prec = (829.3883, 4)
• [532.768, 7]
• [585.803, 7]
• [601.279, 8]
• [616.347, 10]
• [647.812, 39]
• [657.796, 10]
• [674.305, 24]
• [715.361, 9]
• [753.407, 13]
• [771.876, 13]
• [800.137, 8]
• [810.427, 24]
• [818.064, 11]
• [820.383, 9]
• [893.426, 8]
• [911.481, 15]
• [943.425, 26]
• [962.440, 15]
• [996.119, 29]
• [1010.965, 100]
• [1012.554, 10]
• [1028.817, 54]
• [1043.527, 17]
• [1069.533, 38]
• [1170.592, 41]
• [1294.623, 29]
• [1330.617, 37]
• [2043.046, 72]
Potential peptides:
* TEVGYSHGIVHNPSYEDVC[Carbamidomethyl]TGTTGHNEVVR (highly likely)
Formula: C140H212N42O50S | Calculated monoisotopic mass: 3313.5058 Da | Precursor error: +5.5 ppm | Explained intensity: 74% | Backbone bonds with an ion: 13 of 29 | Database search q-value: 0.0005 | Measured neutral mass: 3313.524 Da
Peak annotations:
ion	m/z
y18++	1010.965
y28+++	1028.817
y11	1170.592
b12++	647.812
y10	1069.533
y12	1330.617
b12	1294.623
b17++	943.425
y7	810.427
y18+++	674.305
b10	1043.527
y8	911.481
y17++	962.440
y6	753.407
y5	616.347
y13++	715.361
y24+++	893.426
y11++	585.803

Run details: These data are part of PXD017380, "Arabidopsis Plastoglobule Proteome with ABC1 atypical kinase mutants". The sample was obtained from Arabidopsis thaliana. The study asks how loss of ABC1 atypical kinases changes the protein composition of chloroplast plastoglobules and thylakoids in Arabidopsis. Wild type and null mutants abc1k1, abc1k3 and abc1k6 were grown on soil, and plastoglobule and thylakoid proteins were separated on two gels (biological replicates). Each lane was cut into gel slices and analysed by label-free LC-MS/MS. Sample conditions: strain: Col-0; time: 2.5 weeks growth; medium: soil, 16 hour photoperiod. The protein sample was treated with trypsin for digestion. MS/MS acquired on Q Exactive.